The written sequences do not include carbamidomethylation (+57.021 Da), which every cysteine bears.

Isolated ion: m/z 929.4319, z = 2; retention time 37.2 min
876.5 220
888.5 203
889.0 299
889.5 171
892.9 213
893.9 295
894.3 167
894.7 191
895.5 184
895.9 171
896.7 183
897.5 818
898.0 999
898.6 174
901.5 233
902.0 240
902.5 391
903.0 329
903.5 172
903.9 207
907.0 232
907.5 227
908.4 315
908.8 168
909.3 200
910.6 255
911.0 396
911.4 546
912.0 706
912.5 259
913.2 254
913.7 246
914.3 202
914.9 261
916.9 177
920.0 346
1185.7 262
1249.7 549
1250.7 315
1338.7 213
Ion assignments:
  908.4 y8
  1249.7 y11 +PDE
  1338.7 b12
  1250.7 y11 isotope
Proposed sequence: FFADKPDESTLSPEM[Oxidation]K
Match probability: 0.60
Next best: another sequence or form (0.40)

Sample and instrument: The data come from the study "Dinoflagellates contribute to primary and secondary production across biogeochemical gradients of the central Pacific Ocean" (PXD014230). Sample details: organism: marine plankton community; material: particulate biomass on filter; setting: 500 m depth; station: 5. Digestion of the proteins employed trypsin. Data were collected on Orbitrap Fusion. Expect fragment mass errors of up to 0.5 m/z.